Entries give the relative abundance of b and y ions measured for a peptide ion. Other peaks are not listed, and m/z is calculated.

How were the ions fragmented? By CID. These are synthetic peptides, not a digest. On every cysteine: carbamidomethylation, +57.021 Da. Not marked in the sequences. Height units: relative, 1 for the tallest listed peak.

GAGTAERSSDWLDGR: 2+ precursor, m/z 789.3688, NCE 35
[232.140, 0.164] (y(2))
[287.135, 0.006] (b(4))
[322.162, 0.004] (b(7)++)
[347.167, 0.016] (y(3))
[358.172, 0.006] (b(5))
[409.194, 0.001] (b(9)++)
[460.251, 0.015] (y(4))
[468.215, 0.004] (y(8)++)
[487.215, 0.006] (b(6))
[546.265, 0.082] (y(9)++)
[559.747, 0.006] (b(11)++)
[616.289, 0.011] (b(12)++)
[643.316, 0.053] (b(7))
[646.305, 0.849] (y(11)++)
[646.331, 0.849] (y(5))
[673.802, 0.012] (b(13)++)
[696.829, 0.020] (y(12)++)
[702.313, 0.009] (b(14)++)
[725.339, 0.093] (y(13)++)
[730.348, 0.016] (b(8))
[761.358, 0.059] (y(6))
[817.380, 0.012] (b(9))
[848.390, 0.022] (y(7))
[932.407, 1.000] (b(10))
[935.422, 0.071] (y(8))
[1091.523, 0.008] (y(9))
[1118.486, 0.027] (b(11))
[1220.565, 0.004] (y(10))
[1231.570, 0.055] (b(12))
[1291.603, 0.002] (y(11))
[1346.597, 0.661] (b(13))
[1392.650, 0.001] (y(12))
[1403.619, 0.032] (b(14))
[1449.672, 0.003] (y(13))

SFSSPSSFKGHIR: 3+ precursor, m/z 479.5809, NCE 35
[175.119, 0.024] (y(1))
[213.135, 0.007] (y(3)++)
[235.108, 0.141] (b(2))
[241.645, 0.003] (y(4)++)
[288.203, 0.009] (y(2))
[322.140, 0.014] (b(3))
[379.227, 0.021] (y(6)++)
[409.172, 0.015] (b(4))
[422.743, 0.033] (y(7)++)
[425.262, 0.011] (y(3))
[466.259, 0.005] (y(8)++)
[482.283, 0.001] (y(4))
[506.225, 0.010] (b(5))
[506.740, 0.010] (b(10)++)
[514.785, 0.070] (y(9)++)
[558.301, 0.086] (y(10)++)
[575.270, 0.029] (b(11)++)
[593.257, 0.038] (b(6))
[601.817, 1.000] (y(11)++)
[610.378, 0.140] (y(5))
[631.812, 0.021] (b(12)++)
[675.352, 0.019] (y(12)++)
[680.289, 0.033] (b(7))
[757.447, 0.004] (y(6))
[827.357, 0.001] (b(8))
[844.479, 0.014] (y(7))
[931.511, 0.001] (y(8))
[955.452, 0.001] (b(9))

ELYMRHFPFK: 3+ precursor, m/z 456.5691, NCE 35
[147.113, 0.062] (y(1))
[196.121, 0.011] (y(3)++)
[243.134, 0.044] (b(2))
[269.655, 0.086] (y(4)++)
[294.181, 0.023] (y(2))
[338.184, 0.059] (y(5)++)
[347.173, 0.004] (b(5)++)
[391.234, 0.462] (y(3))
[406.197, 0.003] (b(3))
[415.703, 0.033] (b(6)++)
[416.235, 0.163] (y(6)++)
[481.755, 0.237] (y(7)++)
[489.237, 0.096] (b(7)++)
[537.238, 0.016] (b(4))
[537.763, 0.016] (b(8)++)
[538.302, 0.178] (y(4))
[563.287, 1.000] (y(8)++)
[611.297, 0.571] (b(9)++)
[619.829, 0.106] (y(9)++)
[675.361, 0.057] (y(5))
[693.339, 0.005] (b(5))
[830.398, 0.012] (b(6))
[831.462, 0.004] (y(6))
[977.466, 0.004] (b(7))

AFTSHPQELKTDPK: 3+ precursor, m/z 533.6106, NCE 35
[219.113, 0.003] (b(2))
[244.166, 0.192] (y(2))
[320.160, 0.001] (b(3))
[321.156, 0.001] (b(6)++)
[351.213, 0.003] (y(6)++)
[359.193, 0.001] (y(3))
[385.185, 0.001] (b(7)++)
[407.193, 0.001] (b(4))
[415.735, 0.001] (y(7)++)
[479.764, 0.001] (y(8)++)
[506.248, 0.002] (b(9)++)
[528.290, 0.002] (y(9)++)
[544.251, 0.003] (b(5))
[570.296, 0.003] (b(10)++)
[588.335, 0.001] (y(5))
[596.820, 0.004] (y(10)++)
[640.336, 0.004] (y(11)++)
[641.304, 0.002] (b(6))
[678.333, 1.000] (b(12)++)
[690.859, 0.029] (y(12)++)
[701.419, 0.001] (y(6))
[764.394, 0.001] (y(13)++)
[769.363, 0.001] (b(7))
[830.462, 0.001] (y(7))
[898.405, 0.004] (b(8))
[1011.489, 0.002] (b(9))
[1139.584, 0.001] (b(10))

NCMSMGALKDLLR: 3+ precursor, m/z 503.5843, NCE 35
[175.119, 0.009] (y(1))
[201.147, 0.008] (y(3)++)
[275.081, 0.133] (b(2))
[288.203, 0.010] (y(2))
[322.708, 0.010] (y(5)++)
[379.250, 0.014] (y(6)++)
[401.287, 0.016] (y(3))
[406.121, 0.033] (b(3))
[414.769, 0.017] (y(7)++)
[443.279, 0.057] (y(8)++)
[493.153, 0.061] (b(4))
[508.800, 0.009] (y(9)++)
[516.314, 0.039] (y(4))
[552.316, 0.423] (y(10)++)
[554.733, 0.011] (b(10)++)
[611.275, 0.003] (b(11)++)
[617.836, 1.000] (y(11)++)
[644.409, 0.010] (y(5))
[697.851, 0.094] (y(12)++)
[752.252, 0.006] (b(7))
[757.493, 0.005] (y(6))
[865.336, 0.003] (b(8))
[885.552, 0.002] (y(8))
[993.431, 0.001] (b(9))
[1016.592, 0.001] (y(9))
[1108.458, 0.001] (b(10))

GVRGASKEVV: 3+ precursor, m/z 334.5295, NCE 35
[118.086, 0.089] (y(1))
[157.097, 0.018] (b(2))
[157.103, 0.018] (b(3)++)
[217.155, 0.006] (y(2))
[221.132, 0.038] (b(5)++)
[237.650, 0.006] (y(4)++)
[264.648, 0.007] (b(6)++)
[281.166, 0.031] (y(5)++)
[313.198, 0.116] (b(3))
[316.684, 0.022] (y(6)++)
[328.696, 0.171] (b(7)++)
[345.195, 0.001] (y(7)++)
[346.197, 0.002] (y(3))
[370.220, 0.005] (b(4))
[393.217, 0.029] (b(8)++)
[423.246, 0.136] (y(8)++)
[441.257, 0.046] (b(5))
[442.751, 1.000] (b(9)++)
[474.292, 0.014] (y(4))
[528.289, 0.009] (b(6))
[561.324, 0.057] (y(5))
[632.361, 0.001] (y(6))
[656.384, 0.003] (b(7))
[689.383, 0.001] (y(7))

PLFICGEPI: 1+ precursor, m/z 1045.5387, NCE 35
[358.197, 0.045] (y(3))
[358.213, 0.045] (b(3))
[415.219, 0.009] (y(4))
[471.297, 0.068] (b(4))
[575.249, 0.039] (y(5))
[631.327, 0.071] (b(5))
[688.333, 0.069] (y(6))
[688.349, 0.069] (b(6))
[817.391, 1.000] (b(7))
[835.402, 0.008] (y(7))
[914.444, 0.060] (b(8))

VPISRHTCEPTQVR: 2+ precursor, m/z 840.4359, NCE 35
[274.187, 0.017] (y(2))
[310.213, 0.028] (b(3))
[397.245, 0.019] (b(4))
[402.246, 0.034] (y(3))
[445.213, 0.004] (y(7)++)
[476.245, 0.005] (b(8)++)
[503.294, 0.012] (y(4))
[540.766, 0.044] (b(9)++)
[553.346, 0.205] (b(5))
[564.267, 0.024] (y(9)++)
[589.293, 0.029] (b(10)++)
[600.346, 1.000] (y(5))
[639.817, 0.061] (b(11)++)
[642.317, 0.048] (y(10)++)
[685.833, 0.147] (y(11)++)
[690.405, 0.082] (b(6))
[703.846, 0.226] (b(12)++)
[729.389, 0.060] (y(6))
[742.375, 0.046] (y(12)++)
[753.380, 0.183] (b(13)++)
[790.902, 0.112] (y(13)++)
[791.452, 0.112] (b(7))
[889.420, 0.100] (y(7))
[951.483, 0.053] (b(8))
[990.467, 0.194] (y(8))
[1080.526, 0.891] (b(9))
[1127.526, 0.512] (y(9))
[1177.578, 0.014] (b(10))
[1278.626, 0.023] (b(11))
[1283.627, 0.002] (y(10))
[1370.659, 0.003] (y(11))
[1406.685, 0.053] (b(12))
[1483.743, 0.002] (y(12))
[1505.753, 0.146] (b(13))

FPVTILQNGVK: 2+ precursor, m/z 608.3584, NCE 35
[245.128, 0.144] (b(2))
[246.181, 0.017] (y(2))
[273.156, 0.001] (y(5)++)
[303.203, 0.021] (y(3))
[344.197, 0.142] (b(3))
[386.240, 0.011] (y(7)++)
[417.246, 0.103] (y(4))
[436.764, 0.009] (y(8)++)
[445.245, 0.087] (b(4))
[486.298, 0.055] (y(9)++)
[534.824, 0.643] (y(10)++)
[545.304, 0.217] (y(5))
[558.329, 0.120] (b(5))
[658.388, 0.641] (y(6))
[671.413, 0.073] (b(6))
[771.472, 0.412] (y(7))
[799.471, 0.041] (b(7))
[872.520, 1.000] (y(8))
[913.514, 0.014] (b(8))
[970.536, 0.023] (b(9))
[971.588, 0.504] (y(9))
[1068.641, 0.044] (y(10))
[1069.604, 0.066] (b(10))